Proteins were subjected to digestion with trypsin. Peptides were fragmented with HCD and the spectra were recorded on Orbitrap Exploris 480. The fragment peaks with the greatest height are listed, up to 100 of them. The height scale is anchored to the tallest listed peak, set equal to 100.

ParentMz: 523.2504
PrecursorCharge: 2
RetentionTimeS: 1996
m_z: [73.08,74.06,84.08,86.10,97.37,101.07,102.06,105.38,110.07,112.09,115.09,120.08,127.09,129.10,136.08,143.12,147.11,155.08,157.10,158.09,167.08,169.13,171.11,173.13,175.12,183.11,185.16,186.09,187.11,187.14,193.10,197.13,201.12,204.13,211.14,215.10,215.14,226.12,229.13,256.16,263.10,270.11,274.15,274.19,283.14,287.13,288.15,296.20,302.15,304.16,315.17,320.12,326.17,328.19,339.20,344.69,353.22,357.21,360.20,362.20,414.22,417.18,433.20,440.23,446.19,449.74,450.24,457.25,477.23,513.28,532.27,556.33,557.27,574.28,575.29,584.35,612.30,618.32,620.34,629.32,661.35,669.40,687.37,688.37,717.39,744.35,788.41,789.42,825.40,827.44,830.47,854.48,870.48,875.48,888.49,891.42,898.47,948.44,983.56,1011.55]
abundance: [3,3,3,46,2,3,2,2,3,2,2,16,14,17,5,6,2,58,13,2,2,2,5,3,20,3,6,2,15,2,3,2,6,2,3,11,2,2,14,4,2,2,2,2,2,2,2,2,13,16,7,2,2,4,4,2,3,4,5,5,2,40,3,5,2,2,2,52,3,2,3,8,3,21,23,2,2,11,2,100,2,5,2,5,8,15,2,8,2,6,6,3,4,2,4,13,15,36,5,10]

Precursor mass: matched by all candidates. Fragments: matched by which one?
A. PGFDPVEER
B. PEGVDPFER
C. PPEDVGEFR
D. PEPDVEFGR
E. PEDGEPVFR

Result: A, PGFDPVEER. Matches (b and y ions) = 12 for A, 3 for B, 3 for C, 3 for D and 2 for E.

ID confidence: high
Fragment assignments: y1 175.12; y2 304.16; y3 433.20; y4 532.27; y5 629.32; y5++ 315.17; y6 744.35; y7 891.42; y8 948.44; b2 155.08; b3 302.15; b4 417.18; y1-NH3 158.09; y2-NH3 287.13; y5-NH3 612.30; a2 127.09; a3 274.15; internal PV-CO 169.13; internal PV 197.13; internal FD 263.10; internal GFD 320.12; internal PVE 326.17; immonium E 102.06; immonium R-NH3 112.09; immonium F 120.08